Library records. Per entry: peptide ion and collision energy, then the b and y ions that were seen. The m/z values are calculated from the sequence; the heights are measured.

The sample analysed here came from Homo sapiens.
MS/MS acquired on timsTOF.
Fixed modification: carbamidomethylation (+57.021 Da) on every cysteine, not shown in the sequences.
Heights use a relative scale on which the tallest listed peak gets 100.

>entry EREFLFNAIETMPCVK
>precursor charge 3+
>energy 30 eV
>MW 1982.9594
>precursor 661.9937
#m/e,norm. int.,annotation
338.177,41,b5^2
406.212,25,y3
468.732,46,b7^2
489.243,89,y8^2
503.265,65,y4
504.251,75,b8^2
562.262,28,b4
581.783,66,y10^2
625.314,46,b10^2
634.305,35,y5
675.346,32,b5
735.353,68,y6
822.414,32,b6
864.395,100,y7
936.457,28,b7
977.479,35,y8
1007.495,93,b8
1048.517,27,y9
1120.579,51,b9
1481.709,44,b12
$$$$

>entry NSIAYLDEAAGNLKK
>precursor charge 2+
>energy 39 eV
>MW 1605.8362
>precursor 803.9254
#m/e,norm. int.,annotation
315.166,95,b3
386.203,58,b4
388.292,27,y3
549.267,85,b5
559.356,58,y5
630.393,18,y6
662.351,42,b6
701.430,17,y7
777.378,74,b7
830.473,31,y8
945.500,100,y9
1058.584,82,y10
1221.647,39,y11
1292.684,31,y12
1405.769,28,y13
1460.738,29,b14
$$$$

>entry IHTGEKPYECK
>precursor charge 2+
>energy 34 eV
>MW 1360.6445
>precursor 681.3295
#m/e,norm. int.,annotation
251.150,100,b2
307.143,39,y2
352.198,43,b3
436.186,34,y3
538.262,39,b5
599.249,44,y4
666.357,51,b6
696.302,40,y5
763.410,26,b7
824.397,43,y6
926.473,37,b8
1010.461,84,y8
1055.516,73,b9
1111.509,42,y9
1215.546,29,b10
$$$$

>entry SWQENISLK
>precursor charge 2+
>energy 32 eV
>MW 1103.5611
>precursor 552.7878
#m/e,norm. int.,annotation
260.197,57,y2
347.229,83,y3
460.313,84,y4
574.356,74,y5
703.398,25,y6
831.457,61,y7
958.463,100,b8
$$$$

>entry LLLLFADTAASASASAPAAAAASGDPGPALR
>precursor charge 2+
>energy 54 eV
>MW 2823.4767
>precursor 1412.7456
#m/e,norm. int.,annotation
610.367,60,y6
671.449,62,b6
725.394,90,y7
869.448,52,y9
887.524,53,b8
958.561,32,b9
1029.598,36,b10
1082.559,63,y12
1116.630,100,b11
1187.667,49,b12
1321.686,53,y15
1392.723,55,y16
1479.755,43,y17
1550.792,34,y18
$$$$

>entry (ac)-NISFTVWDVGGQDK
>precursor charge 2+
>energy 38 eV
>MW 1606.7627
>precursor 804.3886
#m/e,norm. int.,annotation
270.145,85,b2
357.177,74,b3
447.220,75,y4
504.241,59,y5
504.245,74,b4
603.310,85,y6
605.293,100,b5
704.361,45,b6
718.337,60,y7
890.441,72,b7
904.416,80,y8
1003.484,65,y9
1104.532,42,y10
1104.536,53,b9
1251.600,33,y11
1338.632,70,y12
$$$$

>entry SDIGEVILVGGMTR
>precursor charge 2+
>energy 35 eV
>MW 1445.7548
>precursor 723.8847
#m/e,norm. int.,annotation
276.167,2,y2
316.150,10,b3
373.172,5,b4
407.207,3,y3
464.229,23,y4
502.214,39,b5
521.250,100,y5
601.283,48,b6
620.318,46,y6
714.367,19,b7
733.403,71,y7
827.451,16,b8
846.487,74,y8
926.519,6,b9
945.555,26,y9
983.541,8,b10
1040.562,3,b11
1074.598,9,y10
1131.619,19,y11
1171.603,4,b12
1244.703,5,y12
$$$$